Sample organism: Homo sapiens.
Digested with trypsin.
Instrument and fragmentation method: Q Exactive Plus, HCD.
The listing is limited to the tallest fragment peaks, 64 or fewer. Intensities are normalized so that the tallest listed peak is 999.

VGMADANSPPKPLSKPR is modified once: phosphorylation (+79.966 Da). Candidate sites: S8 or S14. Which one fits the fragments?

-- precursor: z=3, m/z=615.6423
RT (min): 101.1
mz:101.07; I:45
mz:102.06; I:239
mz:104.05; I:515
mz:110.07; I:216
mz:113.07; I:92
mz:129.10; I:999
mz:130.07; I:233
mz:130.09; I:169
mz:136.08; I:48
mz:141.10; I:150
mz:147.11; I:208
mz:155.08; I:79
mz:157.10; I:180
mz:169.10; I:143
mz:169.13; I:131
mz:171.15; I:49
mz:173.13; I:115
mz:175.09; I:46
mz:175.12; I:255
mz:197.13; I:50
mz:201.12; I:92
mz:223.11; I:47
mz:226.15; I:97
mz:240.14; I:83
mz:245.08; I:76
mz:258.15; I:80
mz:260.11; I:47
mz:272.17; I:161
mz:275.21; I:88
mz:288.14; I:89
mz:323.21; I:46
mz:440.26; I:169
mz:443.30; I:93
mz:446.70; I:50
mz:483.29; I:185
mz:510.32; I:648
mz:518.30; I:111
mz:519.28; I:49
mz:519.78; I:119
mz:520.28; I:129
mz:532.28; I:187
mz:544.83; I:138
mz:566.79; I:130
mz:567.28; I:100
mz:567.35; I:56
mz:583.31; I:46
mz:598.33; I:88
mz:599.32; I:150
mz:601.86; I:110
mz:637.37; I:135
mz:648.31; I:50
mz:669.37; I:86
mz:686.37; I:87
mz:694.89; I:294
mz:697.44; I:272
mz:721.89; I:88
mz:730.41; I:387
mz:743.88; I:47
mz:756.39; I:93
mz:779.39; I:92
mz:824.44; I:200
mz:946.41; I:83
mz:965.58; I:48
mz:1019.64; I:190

The site of modification is S8; the peptide is VGMADANS[Phospho]PPKPLSKPR. S8 accounts for y9++ at 510.32, y6 at 697.44 and y9 at 1019.64, which S14 cannot do.

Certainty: very high
Annotation:
175.12,y1
272.17,y2
697.44,y6
1019.64,y9
510.32,y9++
686.37,y12++
743.88,y13++
779.39,y14++
157.10,b2
288.14,b3
544.83,y10-H3PO4++
601.86,y11-H3PO4++
637.37,y12-H3PO4++
694.89,y13-H3PO4++
730.41,y14-H3PO4++
824.44,y16-H3PO4++
129.10,a2
173.13,LS-CO internal
201.12,LS internal
226.15,PK internal
260.11,GMA internal
323.21,PPK internal
104.05,immonium M